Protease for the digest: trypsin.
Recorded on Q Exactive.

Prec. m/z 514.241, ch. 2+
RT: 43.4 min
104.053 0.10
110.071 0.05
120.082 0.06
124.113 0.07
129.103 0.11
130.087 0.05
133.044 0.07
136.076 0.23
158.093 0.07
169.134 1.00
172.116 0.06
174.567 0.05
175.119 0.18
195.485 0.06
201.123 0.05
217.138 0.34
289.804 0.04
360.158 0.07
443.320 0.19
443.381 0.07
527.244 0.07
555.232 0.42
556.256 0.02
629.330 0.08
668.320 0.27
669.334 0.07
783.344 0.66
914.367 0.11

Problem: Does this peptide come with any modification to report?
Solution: Yes, it has carbamidomethylation on C6.

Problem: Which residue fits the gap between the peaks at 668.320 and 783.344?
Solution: The interval measures 115.024 and matches aspartate (D), residue mass 115.027.

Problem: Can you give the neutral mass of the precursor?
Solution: 1026.467 Da; that is (m/z − 1.00728) times 2.

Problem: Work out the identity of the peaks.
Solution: y1 (175.119), y4 (555.232), y5 (668.320), y6 (783.344), b3 (360.158), y1-17 (158.093), a2 (217.138), M immonium (104.053), C(cam) immonium (133.044), Y immonium (136.076)

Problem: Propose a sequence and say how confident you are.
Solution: LMDIGC[Carbamidomethyl]YR (99%)

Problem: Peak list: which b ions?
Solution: b3.

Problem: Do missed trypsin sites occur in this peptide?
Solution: None were missed.

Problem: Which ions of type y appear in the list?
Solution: y1, y4, y5 and y6.